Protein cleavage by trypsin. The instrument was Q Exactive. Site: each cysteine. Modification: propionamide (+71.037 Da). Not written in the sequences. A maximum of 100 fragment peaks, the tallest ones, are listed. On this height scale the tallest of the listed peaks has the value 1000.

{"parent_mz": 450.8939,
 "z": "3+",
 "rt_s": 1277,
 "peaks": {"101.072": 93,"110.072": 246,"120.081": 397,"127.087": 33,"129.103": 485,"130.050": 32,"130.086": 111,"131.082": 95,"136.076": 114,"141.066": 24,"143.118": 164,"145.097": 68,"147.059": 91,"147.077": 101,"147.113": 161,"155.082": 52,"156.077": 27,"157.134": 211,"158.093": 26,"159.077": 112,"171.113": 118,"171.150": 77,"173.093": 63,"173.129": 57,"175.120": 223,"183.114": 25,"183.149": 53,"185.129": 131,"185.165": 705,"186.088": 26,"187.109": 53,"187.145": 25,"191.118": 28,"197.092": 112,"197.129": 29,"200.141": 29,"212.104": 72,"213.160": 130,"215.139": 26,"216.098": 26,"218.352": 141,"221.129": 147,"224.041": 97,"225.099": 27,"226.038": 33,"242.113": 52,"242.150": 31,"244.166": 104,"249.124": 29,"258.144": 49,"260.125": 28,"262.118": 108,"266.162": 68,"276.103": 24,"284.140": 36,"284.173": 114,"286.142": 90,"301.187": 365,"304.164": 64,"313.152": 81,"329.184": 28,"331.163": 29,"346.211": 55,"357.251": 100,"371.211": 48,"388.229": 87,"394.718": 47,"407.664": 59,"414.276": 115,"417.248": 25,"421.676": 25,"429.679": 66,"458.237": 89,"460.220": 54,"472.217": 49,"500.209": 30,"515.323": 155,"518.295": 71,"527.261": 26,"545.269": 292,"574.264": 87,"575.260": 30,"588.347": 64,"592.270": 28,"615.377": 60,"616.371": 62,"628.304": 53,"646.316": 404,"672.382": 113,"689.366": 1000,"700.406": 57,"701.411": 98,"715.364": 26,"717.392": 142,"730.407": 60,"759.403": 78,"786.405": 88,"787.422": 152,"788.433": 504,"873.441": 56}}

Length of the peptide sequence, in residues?
It has 13 residues.

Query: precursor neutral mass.
The value is 1349.660 Da, the product of (m/z − 1.00728) and 3.

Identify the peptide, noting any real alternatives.
TGTAFNITSSSHK
Confidence: very high, 99%

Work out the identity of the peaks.
110.072 [imm H]; 120.081 [imm F]; 129.103 [y1-H2O]; 130.086 [y1-NH3]; 131.082 [a2]; 141.066 [b2-H2O]; 147.113 [y1]; 159.077 [b2]; 242.113 [b3-H2O]; 260.125 [b3]; 266.162 [y2-H2O]; 284.173 [y2]; 313.152 [b4-H2O]; 329.184 [internal-NIT]; 331.163 [b4]; 458.237 [y4]; 460.220 [b5-H2O]; 527.261 [y5-H2O]; 545.269 [y5]; 574.264 [b6-H2O]; 592.270 [b6]; 628.304 [y6-H2O]; 646.316 [y6]; 759.403 [y7]; 873.441 [y8]
Likely also present: IVCTIGPK/2 at m/z 451.26, with 213.160 [b2]; 244.166 [y2]; 301.187 [y3]; 414.276 [y4]; 515.323 [y5]; 689.366 [y6]; 788.433 [y7]